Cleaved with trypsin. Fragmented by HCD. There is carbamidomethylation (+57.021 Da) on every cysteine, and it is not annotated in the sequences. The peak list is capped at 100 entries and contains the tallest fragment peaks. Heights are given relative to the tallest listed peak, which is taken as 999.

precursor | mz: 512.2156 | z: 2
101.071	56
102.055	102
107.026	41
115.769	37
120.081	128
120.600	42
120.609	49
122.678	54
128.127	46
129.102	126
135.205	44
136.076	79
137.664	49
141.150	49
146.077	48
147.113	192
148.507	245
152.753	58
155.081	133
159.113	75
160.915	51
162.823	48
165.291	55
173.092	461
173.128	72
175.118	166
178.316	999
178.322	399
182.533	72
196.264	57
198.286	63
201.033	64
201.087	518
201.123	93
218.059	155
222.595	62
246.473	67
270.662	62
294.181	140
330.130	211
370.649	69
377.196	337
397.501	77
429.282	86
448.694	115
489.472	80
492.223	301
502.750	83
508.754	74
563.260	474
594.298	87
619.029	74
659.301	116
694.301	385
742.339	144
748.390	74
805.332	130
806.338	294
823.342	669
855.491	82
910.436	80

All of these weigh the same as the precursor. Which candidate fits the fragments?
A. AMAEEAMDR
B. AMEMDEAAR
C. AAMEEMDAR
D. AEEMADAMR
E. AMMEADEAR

The answer is AEEMADAMR, option D. Number of matched b and y ions: 2 for A, 1 for B, 2 for C, 8 for D and 1 for E.

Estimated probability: 0.99
Peak assignments:
ion	m/z
imm. E	102.055
a2	173.092
y1	175.118
b2	201.087
b3	330.130
y3	377.196
y4	492.223
y5	563.260
y6	694.301
y7-H2O	805.332
y7	823.342